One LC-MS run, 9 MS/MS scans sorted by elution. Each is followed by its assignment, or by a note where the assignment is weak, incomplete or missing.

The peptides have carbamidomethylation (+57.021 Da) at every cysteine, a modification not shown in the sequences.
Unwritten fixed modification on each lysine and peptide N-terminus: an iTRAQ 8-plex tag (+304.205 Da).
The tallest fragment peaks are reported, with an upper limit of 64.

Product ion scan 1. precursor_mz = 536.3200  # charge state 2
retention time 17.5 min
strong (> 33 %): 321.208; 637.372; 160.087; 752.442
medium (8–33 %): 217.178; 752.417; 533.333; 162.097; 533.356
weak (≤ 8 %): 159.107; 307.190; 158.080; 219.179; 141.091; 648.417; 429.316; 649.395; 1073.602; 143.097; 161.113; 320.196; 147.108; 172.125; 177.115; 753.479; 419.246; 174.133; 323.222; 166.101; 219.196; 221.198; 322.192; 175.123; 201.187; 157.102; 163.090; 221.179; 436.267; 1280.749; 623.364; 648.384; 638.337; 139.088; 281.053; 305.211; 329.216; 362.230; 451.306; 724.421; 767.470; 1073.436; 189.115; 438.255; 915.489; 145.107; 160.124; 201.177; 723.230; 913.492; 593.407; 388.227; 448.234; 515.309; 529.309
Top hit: no confident match

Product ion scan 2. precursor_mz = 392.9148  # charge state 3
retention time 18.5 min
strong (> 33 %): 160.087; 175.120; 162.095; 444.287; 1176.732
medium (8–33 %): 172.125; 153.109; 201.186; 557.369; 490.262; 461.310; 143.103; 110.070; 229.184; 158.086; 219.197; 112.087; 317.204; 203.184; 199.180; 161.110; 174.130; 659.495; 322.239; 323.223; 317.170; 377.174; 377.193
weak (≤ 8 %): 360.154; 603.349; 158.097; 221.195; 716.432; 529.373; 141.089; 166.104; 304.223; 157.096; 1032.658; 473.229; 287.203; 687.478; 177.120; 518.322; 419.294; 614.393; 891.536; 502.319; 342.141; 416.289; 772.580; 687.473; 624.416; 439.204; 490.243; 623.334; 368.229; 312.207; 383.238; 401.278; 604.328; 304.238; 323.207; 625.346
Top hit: RLIISDR
Chance of being right: 85%
Other contenders: something else (confidence 15%)
Modifications: only the fixed ones; Explained intensity: 26%
What each peak is:
* 175.120 = y1 +R
* 377.174 = y3 +SD
* 490.262 = y4 +I
* 603.349 = y5 +I
* 716.432 = y6 +L
* 461.310 = b1 +R
* 687.478 = b3 +LI
* 360.154 = y3-NH3
* 473.229 = y4-NH3
* 557.369 = b2-NH3
* 659.495 = a3
* 1176.732 = precursor
* 112.087 = immonium R-NH3

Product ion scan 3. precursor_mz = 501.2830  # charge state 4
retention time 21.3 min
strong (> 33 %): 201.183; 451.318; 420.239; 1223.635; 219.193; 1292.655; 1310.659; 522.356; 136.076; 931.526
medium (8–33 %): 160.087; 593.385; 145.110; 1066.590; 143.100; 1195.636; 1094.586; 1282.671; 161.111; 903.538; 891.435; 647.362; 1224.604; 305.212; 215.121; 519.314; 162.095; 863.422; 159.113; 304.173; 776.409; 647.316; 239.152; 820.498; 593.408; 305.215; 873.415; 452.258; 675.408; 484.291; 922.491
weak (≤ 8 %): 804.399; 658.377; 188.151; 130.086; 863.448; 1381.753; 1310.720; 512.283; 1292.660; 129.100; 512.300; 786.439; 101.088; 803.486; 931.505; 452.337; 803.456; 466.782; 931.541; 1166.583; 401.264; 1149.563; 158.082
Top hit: DVRQQYESVAAK
Chance of being right: 99%
Other contenders: none close
Modifications: only the fixed ones; Explained intensity: 55%; From protein: Vimentin (Vim, P20152)
What each peak is:
* 451.318 = y1 +K
* 522.356 = y2 +A
* 593.385 = y3 +A
* 420.239 = b1 +D
* 519.314 = b2 +V
* 675.408 = b3 +R
* 803.456 = b4 +Q
* 931.526 = b5 +Q
* 1094.586 = b6 +Y
* 1223.635 = b7 +E
* 1310.659 = b8 +S
* 776.409 = b11++ +VAA
* 658.377 = b3-NH3
* 786.439 = b4-NH3
* 1292.655 = b8-H2O
* 647.316 = b8-NH3++
* 1066.590 = a6
* 1195.636 = a7
* 1282.671 = a8
* 136.076 = immonium Y
* 305.212 = cleaved tag

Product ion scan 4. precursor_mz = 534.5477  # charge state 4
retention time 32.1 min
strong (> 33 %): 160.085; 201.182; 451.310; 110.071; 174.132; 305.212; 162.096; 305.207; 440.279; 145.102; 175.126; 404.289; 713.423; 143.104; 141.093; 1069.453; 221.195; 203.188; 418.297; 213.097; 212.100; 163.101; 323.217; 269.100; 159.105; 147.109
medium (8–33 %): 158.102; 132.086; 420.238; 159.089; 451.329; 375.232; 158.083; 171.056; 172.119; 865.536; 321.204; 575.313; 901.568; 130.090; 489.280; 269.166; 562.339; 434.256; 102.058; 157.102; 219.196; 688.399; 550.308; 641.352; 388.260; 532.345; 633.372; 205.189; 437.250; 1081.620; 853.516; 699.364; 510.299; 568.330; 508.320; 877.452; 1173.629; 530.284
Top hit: unassigned

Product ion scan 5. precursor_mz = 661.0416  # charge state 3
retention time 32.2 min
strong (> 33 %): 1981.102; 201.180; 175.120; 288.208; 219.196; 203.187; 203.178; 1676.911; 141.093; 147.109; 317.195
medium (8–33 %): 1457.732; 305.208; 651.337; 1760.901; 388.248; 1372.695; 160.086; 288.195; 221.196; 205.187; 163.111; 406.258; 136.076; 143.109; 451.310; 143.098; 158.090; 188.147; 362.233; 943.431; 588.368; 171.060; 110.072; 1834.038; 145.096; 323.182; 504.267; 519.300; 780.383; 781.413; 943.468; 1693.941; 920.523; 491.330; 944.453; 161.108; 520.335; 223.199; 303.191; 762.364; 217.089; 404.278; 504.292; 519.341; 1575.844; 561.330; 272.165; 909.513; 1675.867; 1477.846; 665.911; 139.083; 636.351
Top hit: TLSKYEFSEIR
Chance of being right: 99%
Other contenders: none close
Modifications: only the fixed ones; Explained intensity: 31%; From protein: Protein disulfide isomerase Creld2 (Creld2, Q9CYA0)
What each peak is:
* 175.120 = y1 +R
* 288.208 = y2 +I
* 651.337 = y5 +FSE
* 780.383 = y6 +E
* 943.468 = y7 +Y
* 1575.844 = y10 +LSK
* 406.258 = b1 +T
* 519.341 = b2 +L
* 1477.846 = b7
* 1693.941 = b9 +SE
* 158.090 = y1-NH3
* 762.364 = y6-H2O
* 588.368 = b3-H2O
* 1676.911 = b9-NH3
* 1981.102 = precursor
* 136.076 = immonium Y

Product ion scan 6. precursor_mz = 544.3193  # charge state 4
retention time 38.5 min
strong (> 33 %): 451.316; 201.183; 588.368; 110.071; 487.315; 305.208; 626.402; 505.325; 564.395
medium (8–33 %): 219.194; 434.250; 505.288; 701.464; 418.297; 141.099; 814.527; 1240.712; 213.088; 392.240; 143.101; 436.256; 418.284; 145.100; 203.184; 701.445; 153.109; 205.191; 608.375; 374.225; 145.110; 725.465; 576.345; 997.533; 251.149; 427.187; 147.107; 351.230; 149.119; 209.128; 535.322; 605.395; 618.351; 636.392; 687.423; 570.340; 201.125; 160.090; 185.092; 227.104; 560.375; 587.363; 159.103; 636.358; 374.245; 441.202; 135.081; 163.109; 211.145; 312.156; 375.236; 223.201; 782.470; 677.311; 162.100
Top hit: EAAASGLPLM(+15.99)VIIHK
Chance of being right: 98%
Other contenders: none close
Modifications: oxidation on M10; Explained intensity: 29%; From protein: Thioredoxin domain-containing protein 12 (Txndc12, Q9CQU0)
What each peak is:
* 451.316 = y1 +K
* 588.368 = y2 +H
* 701.464 = y3 +I
* 351.230 = y3++
* 814.527 = y4 +I
* 305.208 = y5+++ +V
* 587.363 = y7++ +LM(+15.99)
* 434.250 = b1 +E
* 505.288 = b2 +A
* 110.071 = immonium H

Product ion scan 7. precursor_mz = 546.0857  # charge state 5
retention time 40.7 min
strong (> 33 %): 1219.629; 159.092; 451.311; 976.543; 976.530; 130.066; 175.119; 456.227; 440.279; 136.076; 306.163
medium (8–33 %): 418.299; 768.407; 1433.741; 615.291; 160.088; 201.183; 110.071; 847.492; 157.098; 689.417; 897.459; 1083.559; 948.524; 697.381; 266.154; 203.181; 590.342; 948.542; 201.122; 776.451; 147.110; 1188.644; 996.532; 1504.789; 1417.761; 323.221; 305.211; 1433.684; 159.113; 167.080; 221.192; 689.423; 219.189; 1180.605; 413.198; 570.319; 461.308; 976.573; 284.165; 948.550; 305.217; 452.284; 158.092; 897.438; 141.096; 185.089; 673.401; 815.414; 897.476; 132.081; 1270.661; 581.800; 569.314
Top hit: RIDSAEWGVDLPSVEAQLGSHR
Chance of being right: 99%
Other contenders: none close
Modifications: only the fixed ones; Explained intensity: 40%; From protein: Plectin (Plec, Q9QXS1)
What each peak is:
* 175.119 = y1 +R
* 456.227 = y4 +GSH
* 569.314 = y5 +L
* 697.381 = y6 +Q
* 768.407 = y7 +A
* 897.459 = y8 +E
* 996.532 = y9 +V
* 1083.559 = y10 +S
* 1180.605 = y11 +P
* 461.308 = b1 +R
* 689.423 = b3 +ID
* 776.451 = b4 +S
* 847.492 = b5 +A
* 976.530 = b6 +E
* 581.800 = b7++ +W
* 1219.629 = b8 +G
* 1433.741 = b10 +VD
* 158.092 = y1-NH3
* 948.542 = a6
* 110.071 = immonium H
* 159.092 = immonium W
* 305.211 = cleaved tag

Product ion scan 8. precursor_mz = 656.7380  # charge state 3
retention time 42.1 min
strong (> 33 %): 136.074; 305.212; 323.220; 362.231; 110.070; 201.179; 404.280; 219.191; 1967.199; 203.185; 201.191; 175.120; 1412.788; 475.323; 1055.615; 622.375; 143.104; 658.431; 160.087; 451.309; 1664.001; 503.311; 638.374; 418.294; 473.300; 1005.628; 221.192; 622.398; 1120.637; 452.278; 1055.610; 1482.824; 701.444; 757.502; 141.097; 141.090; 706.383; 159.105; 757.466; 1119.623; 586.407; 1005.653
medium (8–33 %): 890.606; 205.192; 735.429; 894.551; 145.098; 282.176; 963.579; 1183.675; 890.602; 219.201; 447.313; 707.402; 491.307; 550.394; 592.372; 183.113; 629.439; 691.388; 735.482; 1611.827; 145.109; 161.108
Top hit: GLFIIDDKGILR
Chance of being right: 90%
Other contenders: none close
Modifications: only the fixed ones; Explained intensity: 18%; From protein: Peroxiredoxin-1 (Prdx1, P35700)
What each peak is:
* 175.120 = y1 +R
* 890.606 = y5
* 1005.628 = y6 +D
* 362.231 = b1 +G
* 475.323 = b2 +L
* 622.398 = b3 +F
* 735.482 = b4 +I
* 963.579 = b6 +ID
* 1664.001 = b10-NH3
* 305.212 = cleaved tag

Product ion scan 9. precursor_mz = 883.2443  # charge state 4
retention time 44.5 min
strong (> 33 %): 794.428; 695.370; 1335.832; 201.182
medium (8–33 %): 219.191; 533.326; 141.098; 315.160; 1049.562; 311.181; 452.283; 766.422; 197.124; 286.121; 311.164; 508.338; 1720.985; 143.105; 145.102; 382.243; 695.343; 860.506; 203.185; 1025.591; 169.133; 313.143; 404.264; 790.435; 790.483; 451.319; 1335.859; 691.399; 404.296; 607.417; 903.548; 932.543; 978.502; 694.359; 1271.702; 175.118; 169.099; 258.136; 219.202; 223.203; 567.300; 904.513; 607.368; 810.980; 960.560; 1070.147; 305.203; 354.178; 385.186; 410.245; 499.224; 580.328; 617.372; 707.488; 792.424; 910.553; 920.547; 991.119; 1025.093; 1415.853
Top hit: FQDVPSAGGESVAGGGTVATALDKVVGK
Chance of being right: 90%
Other contenders: none close
Modifications: only the fixed ones; Explained intensity: 25%; From protein: Calpastatin (Cast, P51125)
What each peak is:
* 451.319 = y1 +K
* 508.338 = y2 +G
* 607.417 = y3 +V
* 452.283 = b1 +F
* 580.328 = b2 +Q
* 695.370 = b3 +D
* 794.428 = b4 +V
* 978.502 = b6 +PS
* 1049.562 = b7 +A

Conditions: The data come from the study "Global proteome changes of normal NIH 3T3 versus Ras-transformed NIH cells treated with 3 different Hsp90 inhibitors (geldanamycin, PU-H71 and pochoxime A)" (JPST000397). This one is from Mus musculus. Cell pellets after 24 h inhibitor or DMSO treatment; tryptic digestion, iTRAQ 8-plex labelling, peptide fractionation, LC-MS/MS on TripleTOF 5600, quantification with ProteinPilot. Sample conditions: material: cultured fibroblast cells; time: 24 h treatment; medium: DMEM with 10% fetal bovine serum; mixed in run: normal NIH-3T3 and Ras-transformed NIH-3T3 cells treated with vehicle (DMSO), geldanamycin, PU-H71 or pochoxime A. Protein digestion was performed with trypsin. Instrument for these spectra: TripleTOF 5600.